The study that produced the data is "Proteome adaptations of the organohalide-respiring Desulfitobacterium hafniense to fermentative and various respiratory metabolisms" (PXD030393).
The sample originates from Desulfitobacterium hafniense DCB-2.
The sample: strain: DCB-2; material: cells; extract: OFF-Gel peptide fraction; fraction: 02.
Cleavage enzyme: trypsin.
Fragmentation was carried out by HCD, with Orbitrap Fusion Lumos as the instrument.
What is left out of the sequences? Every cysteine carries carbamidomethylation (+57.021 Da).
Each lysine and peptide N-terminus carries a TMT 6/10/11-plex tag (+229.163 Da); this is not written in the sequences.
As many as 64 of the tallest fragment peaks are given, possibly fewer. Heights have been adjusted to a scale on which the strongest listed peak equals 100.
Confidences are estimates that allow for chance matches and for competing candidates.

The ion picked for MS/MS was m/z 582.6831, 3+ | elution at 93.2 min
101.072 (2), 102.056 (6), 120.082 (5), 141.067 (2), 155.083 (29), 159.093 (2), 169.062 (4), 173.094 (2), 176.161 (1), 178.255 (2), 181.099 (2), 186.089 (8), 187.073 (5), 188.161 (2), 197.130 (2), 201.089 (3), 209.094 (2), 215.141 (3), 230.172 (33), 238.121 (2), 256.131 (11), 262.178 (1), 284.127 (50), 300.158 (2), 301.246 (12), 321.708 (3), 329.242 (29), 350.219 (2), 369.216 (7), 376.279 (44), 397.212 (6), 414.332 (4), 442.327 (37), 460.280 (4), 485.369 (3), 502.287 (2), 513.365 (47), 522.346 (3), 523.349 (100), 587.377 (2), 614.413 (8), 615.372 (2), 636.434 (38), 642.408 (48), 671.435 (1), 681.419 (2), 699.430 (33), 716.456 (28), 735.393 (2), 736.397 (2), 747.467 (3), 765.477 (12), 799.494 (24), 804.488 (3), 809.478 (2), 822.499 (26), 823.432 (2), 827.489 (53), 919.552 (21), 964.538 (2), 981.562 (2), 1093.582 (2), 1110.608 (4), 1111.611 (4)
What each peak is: y1 +K at 376.28; y2 +F at 523.35; y2++ at 262.18; y3 +I at 636.43; y4 +E at 765.48; y5 +G at 822.50; y6 +P at 919.55; y6++ at 460.28; b1 +V at 329.24; b2 +I at 442.33; b3 +A at 513.37; b4 +E at 642.41; b5 +G at 699.43; b6 +Q at 827.49; b8 +PG at 981.56; b9 +E at 1110.61; y4-H2O at 747.47; y5-H2O at 804.49; b5-H2O at 681.42; b6-H2O at 809.48; b8-NH3 at 964.54; b9-NH3 at 1093.58; a1 at 301.25; a2 at 414.33; a3 at 485.37; a4 at 614.41; a5 at 671.44; a6 at 799.49; internal-PG at 155.08; internal-EG-H2O at 169.06; internal-AE-CO at 173.09; internal-GQ at 186.09; internal-EG at 187.07; internal-AE at 201.09; internal-PGE at 284.13; internal-GEI at 300.16; internal-PGEI at 397.21; Q immonium at 101.07; E immonium at 102.06; F immonium at 120.08; whole tag at 230.17; b9 M+1 at 1111.61
Candidate sequences:
1. VIAEGQPGEIFK, 0.99
Modifications: only the fixed ones | Theoretical neutral mass: 1745.0129 Da | Mass error: +8.3 ppm | Explained intensity: 90% | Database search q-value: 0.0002 | Observed mass: 1745.027 Da